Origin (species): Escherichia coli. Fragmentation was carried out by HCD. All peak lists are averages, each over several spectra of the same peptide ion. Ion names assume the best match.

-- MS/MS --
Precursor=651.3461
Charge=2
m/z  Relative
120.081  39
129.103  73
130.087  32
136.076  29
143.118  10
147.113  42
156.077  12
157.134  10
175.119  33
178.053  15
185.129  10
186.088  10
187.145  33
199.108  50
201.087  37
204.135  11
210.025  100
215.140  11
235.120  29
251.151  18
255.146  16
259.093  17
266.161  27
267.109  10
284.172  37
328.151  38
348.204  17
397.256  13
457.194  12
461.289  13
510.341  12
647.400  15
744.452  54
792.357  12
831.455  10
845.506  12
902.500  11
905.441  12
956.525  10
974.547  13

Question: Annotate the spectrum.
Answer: 147.11 y1 +K, 284.17 y2 +H, 397.26 y3 +I, 510.34 y4 +L, 647.40 y5 +H, 744.45 y6 +P, 845.51 y7 +T, 974.55 y8 +E, 199.11 b2 +[Formyl]-VA, 328.15 b3 +E, 457.19 b4 +E, 792.36 b7 +TPH, 905.44 b8 +L, 129.10 y1-H2O, 130.09 y1-NH3, 266.16 y2-H2O, 956.53 y8-H2O, 348.20 internal PHL, 461.29 internal PHLI

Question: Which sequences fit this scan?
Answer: [Formyl]-VAEETPHLIHK
Probability: 0.99
Could also be: none close

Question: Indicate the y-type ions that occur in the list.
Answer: y1, y2, y3, y4, y5, y6, y7 and y8.